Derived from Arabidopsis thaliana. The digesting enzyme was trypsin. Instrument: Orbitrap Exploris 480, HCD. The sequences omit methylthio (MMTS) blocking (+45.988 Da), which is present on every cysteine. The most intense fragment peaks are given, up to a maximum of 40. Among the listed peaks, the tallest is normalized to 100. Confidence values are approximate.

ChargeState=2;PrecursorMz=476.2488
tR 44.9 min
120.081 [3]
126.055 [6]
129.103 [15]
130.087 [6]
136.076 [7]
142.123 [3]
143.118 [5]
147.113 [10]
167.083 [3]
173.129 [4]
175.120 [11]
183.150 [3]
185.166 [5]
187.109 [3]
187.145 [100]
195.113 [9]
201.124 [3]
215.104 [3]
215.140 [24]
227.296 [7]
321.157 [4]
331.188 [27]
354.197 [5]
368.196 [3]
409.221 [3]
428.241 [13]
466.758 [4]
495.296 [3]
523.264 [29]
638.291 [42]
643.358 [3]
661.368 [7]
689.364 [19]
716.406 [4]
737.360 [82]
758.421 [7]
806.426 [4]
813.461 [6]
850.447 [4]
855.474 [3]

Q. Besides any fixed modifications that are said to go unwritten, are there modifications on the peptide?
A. None to report.

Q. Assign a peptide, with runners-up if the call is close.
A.
1. TLVDNAYR: firm

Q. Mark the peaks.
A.
mz,ion
136.076,Imm-Y
175.120,y1
187.109,int. VD-28
187.145,a2
215.104,int. VD
215.140,b2
321.157,y2-17
409.221,y3
523.264,y4
638.291,y5
737.360,y6
850.447,y7

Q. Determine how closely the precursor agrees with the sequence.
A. Error +0.9 ppm vs. calculated m/z 476.2483.

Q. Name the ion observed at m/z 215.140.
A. Identity of m/z 215.140: b2 - the first 2 residues (TL), charge 1+.

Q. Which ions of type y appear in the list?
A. y1, y3, y4, y5, y6 and y7.